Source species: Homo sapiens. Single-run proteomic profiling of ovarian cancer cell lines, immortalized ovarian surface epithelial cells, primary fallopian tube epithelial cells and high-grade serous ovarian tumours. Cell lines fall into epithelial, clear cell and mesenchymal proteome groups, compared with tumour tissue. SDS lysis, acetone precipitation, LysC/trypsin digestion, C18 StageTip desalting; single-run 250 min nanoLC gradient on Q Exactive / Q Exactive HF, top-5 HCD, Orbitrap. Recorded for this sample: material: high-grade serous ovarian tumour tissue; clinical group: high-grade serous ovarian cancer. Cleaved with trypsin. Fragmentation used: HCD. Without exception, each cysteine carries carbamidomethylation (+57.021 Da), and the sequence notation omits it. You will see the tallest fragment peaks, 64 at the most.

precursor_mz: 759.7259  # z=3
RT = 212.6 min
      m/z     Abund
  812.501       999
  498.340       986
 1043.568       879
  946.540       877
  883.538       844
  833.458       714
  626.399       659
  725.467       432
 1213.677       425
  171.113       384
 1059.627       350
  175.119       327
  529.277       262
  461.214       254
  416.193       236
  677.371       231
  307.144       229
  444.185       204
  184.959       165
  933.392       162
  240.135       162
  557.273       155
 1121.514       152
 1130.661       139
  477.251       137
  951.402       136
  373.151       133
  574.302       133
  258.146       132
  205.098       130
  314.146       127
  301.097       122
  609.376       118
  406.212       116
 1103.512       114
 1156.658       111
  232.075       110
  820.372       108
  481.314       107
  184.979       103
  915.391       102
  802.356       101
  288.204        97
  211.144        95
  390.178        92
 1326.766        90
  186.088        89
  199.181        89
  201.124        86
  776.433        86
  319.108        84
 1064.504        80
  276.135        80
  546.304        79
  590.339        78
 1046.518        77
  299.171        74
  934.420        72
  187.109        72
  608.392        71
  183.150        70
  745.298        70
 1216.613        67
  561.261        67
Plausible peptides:
* AVSTSDTGTMLGLCASVQPLLR (prob. 0.99)
Mods: only the fixed ones
Formula: C95H165N27O33S2
Error: +2.4 ppm
What each peak is:
- y7, 812.501
- y4, 498.340
- y9, 1043.568
- y8, 883.538
- y5, 626.399
- y6, 725.467
- y11, 1213.677
- b2, 171.113
- y1, 175.119
- b10-H2O, 933.392
- b3-H2O, 240.135
- b12, 1121.514
- b10, 951.402
- b3, 258.146
- int. CAS-H2O, 301.097
- y5-NH3, 609.376
- b12-H2O, 1103.512
- y10, 1156.658
- int. CA, 232.075
- b9, 820.372
- y4-NH3, 481.314
- b9-H2O, 802.356
- y2, 288.204
- int. PL, 211.144
- y12, 1326.766
- int. CAS, 319.108
- b11, 1064.504
- int. VS, 187.109
- int. PL-CO, 183.150
- b6, 561.261